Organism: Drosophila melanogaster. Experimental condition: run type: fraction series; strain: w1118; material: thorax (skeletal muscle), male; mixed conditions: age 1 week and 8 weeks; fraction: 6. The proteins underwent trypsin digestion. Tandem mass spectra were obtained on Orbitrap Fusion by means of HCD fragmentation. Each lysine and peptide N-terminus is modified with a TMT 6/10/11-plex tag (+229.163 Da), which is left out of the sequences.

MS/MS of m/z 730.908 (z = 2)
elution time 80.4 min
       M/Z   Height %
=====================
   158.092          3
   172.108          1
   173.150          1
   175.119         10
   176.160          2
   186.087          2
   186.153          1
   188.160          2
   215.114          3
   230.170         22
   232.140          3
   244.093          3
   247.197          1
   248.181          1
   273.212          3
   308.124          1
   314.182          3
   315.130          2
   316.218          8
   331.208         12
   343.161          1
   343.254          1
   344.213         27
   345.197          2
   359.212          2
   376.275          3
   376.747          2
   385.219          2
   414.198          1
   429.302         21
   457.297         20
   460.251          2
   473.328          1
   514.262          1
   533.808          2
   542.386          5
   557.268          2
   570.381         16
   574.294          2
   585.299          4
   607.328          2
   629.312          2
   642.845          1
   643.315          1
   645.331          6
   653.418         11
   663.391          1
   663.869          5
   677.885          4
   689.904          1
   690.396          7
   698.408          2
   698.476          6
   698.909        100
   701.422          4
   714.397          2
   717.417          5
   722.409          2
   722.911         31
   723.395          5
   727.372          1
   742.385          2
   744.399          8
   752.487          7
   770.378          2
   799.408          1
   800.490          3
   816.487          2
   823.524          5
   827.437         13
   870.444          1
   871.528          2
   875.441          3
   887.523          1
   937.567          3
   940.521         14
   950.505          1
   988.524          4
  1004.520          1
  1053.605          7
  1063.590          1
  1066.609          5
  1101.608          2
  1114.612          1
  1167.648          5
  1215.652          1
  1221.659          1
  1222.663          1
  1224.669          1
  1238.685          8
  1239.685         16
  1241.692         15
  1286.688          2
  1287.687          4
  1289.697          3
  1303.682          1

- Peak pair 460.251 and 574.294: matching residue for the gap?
  Peak-to-peak difference 114.043; matches asparagine (N), residue mass 114.043.

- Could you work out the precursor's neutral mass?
  1459.801 Da, found by subtracting 1.00728 from the m/z and multiplying the difference by 2.

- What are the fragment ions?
  175.12 is y1 | 232.14 is y2 | 331.21 is y3 | 460.25 is y4 | 574.29 is y5 | 645.33 is y6 | 744.40 is y7 | 1004.52 is y9 | 344.21 is b1 | 457.30 is b2 | 570.38 is b3 | 717.42 is b4 | 816.49 is b5 | 887.52 is b6 | 1286.69 is b10 | 158.09 is y1-NH3 | 215.11 is y2-NH3 | 314.18 is y3-NH3 | 557.27 is y5-NH3 | 727.37 is y7-NH3 | 827.44 is y8-CH4SO | 940.52 is y9-CH4SO | 1053.61 is y10-CH4SO | 653.42 is b4-CH4SO | 752.49 is b5-CH4SO | 823.52 is b6-CH4SO | 937.57 is b7-CH4SO | 1066.61 is b8-CH4SO | 316.22 is a1 | 429.30 is a2 | 542.39 is a3 | 698.91 is precursor-CH4SO²⁺ | 315.13 is internal ANE | 343.16 is internal NEV | 414.20 is internal VANE | 230.17 is tag ion

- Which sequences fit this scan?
  NILM[Oxidation]VANEVGR
Reliability: 0.99